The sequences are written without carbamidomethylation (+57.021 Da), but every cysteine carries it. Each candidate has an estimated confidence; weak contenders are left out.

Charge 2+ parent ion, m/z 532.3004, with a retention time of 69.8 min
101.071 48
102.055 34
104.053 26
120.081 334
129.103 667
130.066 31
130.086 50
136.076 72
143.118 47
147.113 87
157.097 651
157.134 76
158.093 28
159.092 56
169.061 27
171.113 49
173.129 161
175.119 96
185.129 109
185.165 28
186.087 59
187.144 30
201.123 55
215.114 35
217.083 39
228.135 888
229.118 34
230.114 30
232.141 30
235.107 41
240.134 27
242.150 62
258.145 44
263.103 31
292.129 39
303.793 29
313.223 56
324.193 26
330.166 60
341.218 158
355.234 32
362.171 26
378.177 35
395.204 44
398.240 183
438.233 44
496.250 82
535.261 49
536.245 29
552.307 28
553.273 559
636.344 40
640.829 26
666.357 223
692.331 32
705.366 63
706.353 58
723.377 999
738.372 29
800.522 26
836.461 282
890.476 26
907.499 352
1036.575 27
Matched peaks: [(175.119, "y1 +R"), (232.141, "y2 +G"), (395.204, "y3 +Y"), (496.250, "y4 +T"), (553.273, "y5 +G"), (666.357, "y6 +L"), (723.377, "y7 +G"), (836.461, "y8 +L"), (907.499, "y9 +A"), (157.097, "b1 +(+43.01)-I"), (228.135, "b2 +A"), (341.218, "b3 +L"), (398.240, "b4 +G"), (158.093, "y1-NH3"), (215.114, "y2-NH3"), (378.177, "y3-NH3"), (535.261, "y5-H2O"), (536.245, "y5-NH3"), (705.366, "y7-H2O"), (706.353, "y7-NH3"), (890.476, "y9-NH3"), (129.103, "a1"), (313.223, "a3"), (143.118, "int. LG-CO"), (157.134, "int. AL-CO"), (171.113, "int. LG"), (185.129, "int. AL"), (242.150, "int. ALG"), (355.234, "int. ALGL"), (136.076, "immonium Y")]
Top candidate: (+43.01)-IALGLGTYGR
Confidence: high, 90%
Other possibilities: nothing close
Modifications: carbamylation on the N-terminus | Calculated monoisotopic mass: 1062.5822 Da | Backbone bonds with an ion: 9 of 9 | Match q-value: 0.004 | From protein: Chitinase-3-like protein 1 (LOC116288313, A0A6P8H3L0) | Measured neutral mass: 1062.586 Da | Residues the ladder does not order: none

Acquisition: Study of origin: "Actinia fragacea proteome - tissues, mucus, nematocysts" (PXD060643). Sample from Actinia fragacea. Experimental condition: extract: SDT buffer protein extract, trypsin digest. The protease used was trypsin. These are HCD spectra acquired on Q Exactive HF.